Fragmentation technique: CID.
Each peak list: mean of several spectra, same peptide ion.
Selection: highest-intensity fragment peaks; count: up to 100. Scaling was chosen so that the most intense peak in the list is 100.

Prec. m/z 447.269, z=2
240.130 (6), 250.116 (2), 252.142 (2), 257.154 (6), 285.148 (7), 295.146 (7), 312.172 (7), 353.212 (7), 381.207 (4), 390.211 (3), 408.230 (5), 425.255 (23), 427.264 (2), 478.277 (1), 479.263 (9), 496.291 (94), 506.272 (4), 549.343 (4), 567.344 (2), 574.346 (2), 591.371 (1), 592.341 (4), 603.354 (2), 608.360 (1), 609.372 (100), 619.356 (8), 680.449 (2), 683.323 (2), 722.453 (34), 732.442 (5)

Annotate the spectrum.
257.15 → a(3)
285.15 → b(3)
295.15 → y(2)-NH3
312.17 → y(2)
381.21 → b(4)-NH3
408.23 → y(3)-NH3
425.26 → y(3)
478.28 → y(4)-H2O
479.26 → y(4)-NH3
496.29 → y(4)
592.34 → y(5)-NH3
609.37 → y(5)
722.45 → y(6)

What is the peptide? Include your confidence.
GNLLALHR
Certainty: 99%

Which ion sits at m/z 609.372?
The identity of the m/z 609.372 peak is y(5): the last 5 residues (LALHR), charge 1+.

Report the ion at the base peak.
mz=609.372; ion=y(5); description=the last 5 residues (LALHR), charge 1+

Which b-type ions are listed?
b3.